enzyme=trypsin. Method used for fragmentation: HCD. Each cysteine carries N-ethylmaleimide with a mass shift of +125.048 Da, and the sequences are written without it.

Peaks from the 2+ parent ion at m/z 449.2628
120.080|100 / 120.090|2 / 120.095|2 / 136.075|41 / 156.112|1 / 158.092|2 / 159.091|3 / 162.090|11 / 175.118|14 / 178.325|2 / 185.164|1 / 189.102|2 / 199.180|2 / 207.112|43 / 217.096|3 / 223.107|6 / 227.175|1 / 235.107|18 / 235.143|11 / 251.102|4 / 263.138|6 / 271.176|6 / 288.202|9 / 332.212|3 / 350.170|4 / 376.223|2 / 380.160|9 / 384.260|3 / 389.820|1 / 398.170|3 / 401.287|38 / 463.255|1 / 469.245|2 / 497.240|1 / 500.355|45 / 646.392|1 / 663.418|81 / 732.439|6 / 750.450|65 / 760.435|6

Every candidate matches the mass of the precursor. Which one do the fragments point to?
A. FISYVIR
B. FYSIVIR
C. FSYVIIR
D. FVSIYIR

Candidate C. Ion types: b and y; matched: 3 for A, 5 for B, 10 for C and 3 for D.

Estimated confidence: 99%
Fragment matches: imm. F at 120.080; imm. Y at 136.075; y1-NH3 at 158.092; y1 at 175.118; int II-CO at 199.180; a2 at 207.112; b2-H2O at 217.096; int SY-CO at 223.107; int II at 227.175; b2 at 235.107; int YV-CO at 235.143; int SY at 251.102; int YV at 263.138; y2-NH3 at 271.176; y2 at 288.202; y5++ at 332.212; int SYV at 350.170; int YVI at 376.223; b3-H2O at 380.160; y3-NH3 at 384.260; b3 at 398.170; y3 at 401.287; int SYVI at 463.255; a4 at 469.245; b4 at 497.240; y4 at 500.355; y5-NH3 at 646.392; y5 at 663.418; y6-H2O at 732.439; y6 at 750.450